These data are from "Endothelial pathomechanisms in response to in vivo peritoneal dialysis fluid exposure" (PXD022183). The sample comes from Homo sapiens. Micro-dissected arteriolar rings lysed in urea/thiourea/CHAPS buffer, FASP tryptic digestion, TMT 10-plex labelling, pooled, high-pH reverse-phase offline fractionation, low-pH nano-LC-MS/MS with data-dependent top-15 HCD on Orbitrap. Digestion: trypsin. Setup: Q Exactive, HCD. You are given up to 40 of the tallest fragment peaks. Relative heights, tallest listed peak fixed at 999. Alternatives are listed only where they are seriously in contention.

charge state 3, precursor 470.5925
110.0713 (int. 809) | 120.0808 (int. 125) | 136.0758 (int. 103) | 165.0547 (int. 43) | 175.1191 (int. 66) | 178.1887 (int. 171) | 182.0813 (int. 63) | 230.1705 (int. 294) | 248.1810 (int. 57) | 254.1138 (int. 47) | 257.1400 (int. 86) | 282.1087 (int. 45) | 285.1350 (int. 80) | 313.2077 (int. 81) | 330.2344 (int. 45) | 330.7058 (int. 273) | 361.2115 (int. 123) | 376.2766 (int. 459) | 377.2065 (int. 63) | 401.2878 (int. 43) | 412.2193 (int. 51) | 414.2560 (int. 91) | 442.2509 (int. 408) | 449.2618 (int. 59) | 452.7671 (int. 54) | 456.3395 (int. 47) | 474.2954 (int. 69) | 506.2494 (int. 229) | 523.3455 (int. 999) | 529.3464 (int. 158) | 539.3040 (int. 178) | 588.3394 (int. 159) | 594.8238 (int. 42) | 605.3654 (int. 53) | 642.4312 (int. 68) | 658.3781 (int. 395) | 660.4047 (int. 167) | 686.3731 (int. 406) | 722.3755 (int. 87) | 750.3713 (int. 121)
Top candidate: (tmt)-M(ox)EPFHFK(tmt)
Match confidence: firm, 99%
Mods: a TMT 6/10/11-plex tag on the N-terminus, oxidation on M1 and a TMT 6/10/11-plex tag on K7
Calculated mass: 1408.7579 Da
Precursor error: -1.6 ppm
Bond coverage: 5 of 6
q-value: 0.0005
Protein's organism: Homo sapiens
Observed mass: 1408.756 Da
Order not shown by the fragments: P3-F4
Interpreted peaks:
  110.0713 immonium H
  120.0808 immonium F
  230.1705 whole tag
  257.1400 int. FH-CO
  285.1350 int. FH
  330.7058 y3++
  376.2766 y1
  377.2065 b1
  442.2509 b2-CH4SO
  449.2618 prec-CH4SO+++
  452.7671 y5++
  506.2494 b2
  523.3455 y2
  539.3040 b3-CH4SO
  660.4047 y3
  686.3731 b4-CH4SO
  722.3755 a4
  750.3713 b4